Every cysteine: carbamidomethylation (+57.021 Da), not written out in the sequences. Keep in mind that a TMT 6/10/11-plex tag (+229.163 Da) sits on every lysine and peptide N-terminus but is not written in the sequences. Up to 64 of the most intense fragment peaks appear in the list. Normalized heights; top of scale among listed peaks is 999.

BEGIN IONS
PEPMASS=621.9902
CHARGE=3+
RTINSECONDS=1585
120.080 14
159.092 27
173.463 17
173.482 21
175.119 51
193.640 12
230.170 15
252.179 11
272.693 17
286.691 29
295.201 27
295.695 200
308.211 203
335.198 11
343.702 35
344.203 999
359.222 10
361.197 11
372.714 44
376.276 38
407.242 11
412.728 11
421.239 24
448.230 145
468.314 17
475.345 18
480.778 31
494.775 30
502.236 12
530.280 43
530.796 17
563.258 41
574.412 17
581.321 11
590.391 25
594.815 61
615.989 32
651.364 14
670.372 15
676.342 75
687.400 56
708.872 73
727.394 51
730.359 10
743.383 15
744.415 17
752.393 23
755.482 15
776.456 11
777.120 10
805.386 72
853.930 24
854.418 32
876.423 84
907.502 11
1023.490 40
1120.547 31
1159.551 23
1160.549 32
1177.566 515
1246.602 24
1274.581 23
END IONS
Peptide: RVSN(deam)GPFAEIDSWR
Estimated probability: 0.99
Close rivals: none found
Calculated mass: 1862.9478 Da
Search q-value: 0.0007
Source protein: Uncharacterized protein (CHLRE_10g463370v5, A0A2K3DC16)
Location: 183-196
Order not shown by the fragments: V2-S3
Peak assignments: 344.203: b4++, 1177.566: y10+, 448.230: y3+, 876.423: y7+, 676.342: y5+, 708.872: b11++, 805.386: y6+, 594.815: b9++, 687.400: b4+, 175.119: y1+, 727.394: b5-NH3+, 372.714: b5++, 563.258: y4+, 1023.490: y8+, 1160.549: y10-NH3+, 615.989: precursor-H2O+++, 1120.547: y9+, 494.775: b7++, 286.691: b3++, 159.092: W immonium, 421.239: b6++, 1159.551: y10-H2O+, 1274.581: y11-H2O+, 752.393: b12++, 468.314: b2-NH3+, 744.415: b5+, 743.383: b12-H2O++, 230.170: intact tag, 670.372: b4-NH3+, 651.364: b10++, 120.080: F immonium, 193.640: b1++, 361.197: y2+, 412.728: b6-NH3++, 335.198: b4-H2O++

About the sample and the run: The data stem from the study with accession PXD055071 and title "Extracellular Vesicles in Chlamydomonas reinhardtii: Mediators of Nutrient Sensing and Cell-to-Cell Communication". Taxon: Chlamydomonas reinhardtii. Experimental condition: material: extracellular vesicles from culture medium. The peptides result from digestion with trypsin. Fragmentation by HCD; spectra measured on Orbitrap Fusion.